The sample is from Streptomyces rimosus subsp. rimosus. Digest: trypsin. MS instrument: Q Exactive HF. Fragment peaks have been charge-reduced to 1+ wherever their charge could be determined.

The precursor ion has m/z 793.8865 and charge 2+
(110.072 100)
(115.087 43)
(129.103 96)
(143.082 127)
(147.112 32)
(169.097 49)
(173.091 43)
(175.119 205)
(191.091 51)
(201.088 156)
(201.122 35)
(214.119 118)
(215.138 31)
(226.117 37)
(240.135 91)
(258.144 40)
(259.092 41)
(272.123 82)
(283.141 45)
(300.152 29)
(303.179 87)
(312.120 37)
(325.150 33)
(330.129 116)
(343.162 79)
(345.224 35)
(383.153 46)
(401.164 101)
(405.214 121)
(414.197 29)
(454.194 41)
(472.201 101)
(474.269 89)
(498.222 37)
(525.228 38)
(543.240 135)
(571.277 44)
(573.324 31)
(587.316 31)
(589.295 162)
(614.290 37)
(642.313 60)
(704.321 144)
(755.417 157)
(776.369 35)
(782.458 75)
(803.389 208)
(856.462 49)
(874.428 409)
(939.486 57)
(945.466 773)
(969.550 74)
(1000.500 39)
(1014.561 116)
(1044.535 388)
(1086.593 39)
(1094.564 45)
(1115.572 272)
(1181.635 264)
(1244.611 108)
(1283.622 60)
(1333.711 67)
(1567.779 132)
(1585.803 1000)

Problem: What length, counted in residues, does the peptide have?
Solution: 16 amino acid residues.

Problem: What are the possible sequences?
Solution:
  AAAEEAVAAVDDEAVR - 99%

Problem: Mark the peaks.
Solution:
* 945.466 = y(9)
* 874.428 = y(8)
* 1044.535 = y(10)
* 1115.572 = y(11)
* 803.389 = y(7)
* 175.119 = y(1)
* 589.295 = y(5)
* 201.088 = internal-AE
* 704.321 = y(6)
* 543.240 = b(6)
* 143.082 = b(2)
* 214.119 = b(3)
* 330.129 = internal-AEE
* 1244.611 = y(12)
* 472.201 = b(5)
* 474.269 = y(4)
* 272.123 = internal-AAE
* 343.162 = b(4)
* 642.313 = b(7)
* 115.087 = a(2)
* 173.091 = internal-AE-CO
* 259.092 = internal-EE
* 454.194 = b(5)-H2O
* 525.228 = b(6)-H2O
* 312.120 = internal-AEE-H2O
* 345.224 = y(3)
* 325.150 = b(4)-H2O

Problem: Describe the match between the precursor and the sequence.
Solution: The m/z should be 793.8865 in theory, so the error is 0.0 ppm.

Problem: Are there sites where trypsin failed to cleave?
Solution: No missed cleavages.

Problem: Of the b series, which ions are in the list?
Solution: b2, b3, b4, b5, b6 and b7.